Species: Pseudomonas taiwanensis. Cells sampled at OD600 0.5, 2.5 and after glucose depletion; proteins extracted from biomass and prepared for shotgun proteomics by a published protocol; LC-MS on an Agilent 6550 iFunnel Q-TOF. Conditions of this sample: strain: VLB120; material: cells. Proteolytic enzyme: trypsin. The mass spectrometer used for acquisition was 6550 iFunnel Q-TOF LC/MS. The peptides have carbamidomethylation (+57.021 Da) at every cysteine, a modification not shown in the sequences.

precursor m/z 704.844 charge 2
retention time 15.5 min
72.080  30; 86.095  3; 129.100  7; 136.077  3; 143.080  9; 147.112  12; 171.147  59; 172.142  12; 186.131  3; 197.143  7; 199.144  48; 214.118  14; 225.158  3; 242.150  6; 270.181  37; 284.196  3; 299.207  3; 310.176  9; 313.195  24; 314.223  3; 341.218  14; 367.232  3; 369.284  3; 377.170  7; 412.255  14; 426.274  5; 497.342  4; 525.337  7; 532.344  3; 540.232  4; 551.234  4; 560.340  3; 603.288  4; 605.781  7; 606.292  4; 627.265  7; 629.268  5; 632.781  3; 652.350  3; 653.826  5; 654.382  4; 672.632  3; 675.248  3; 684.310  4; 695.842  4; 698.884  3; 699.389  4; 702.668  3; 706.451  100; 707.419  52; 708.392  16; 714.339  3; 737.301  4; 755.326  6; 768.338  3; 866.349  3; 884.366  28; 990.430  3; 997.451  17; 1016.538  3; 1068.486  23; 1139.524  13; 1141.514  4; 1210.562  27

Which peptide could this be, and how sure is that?
VVAAAIEQSYDDK (confidence 99%)

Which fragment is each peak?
[(72.080, "immonium V"), (86.095, "immonium L/I"), (136.077, "immonium Y"), (143.080, "int(AA)"), (147.112, "y1"), (171.147, "a2"), (199.144, "b2"), (214.118, "int(AAA)"), (242.150, "int(VAA)"), (270.181, "b3"), (341.218, "b4"), (377.170, "y3"), (412.255, "b5"), (497.342, "a6"), (525.337, "b6"), (540.232, "y4"), (605.781, "y11^2+"), (627.265, "y5"), (654.382, "b7"), (695.842, "parent-H2O^2+"), (755.326, "y6"), (866.349, "y7-H2O"), (884.366, "y7"), (997.451, "y8"), (1068.486, "y9"), (1139.524, "y10"), (1210.562, "y11")]

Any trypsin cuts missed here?
It has none.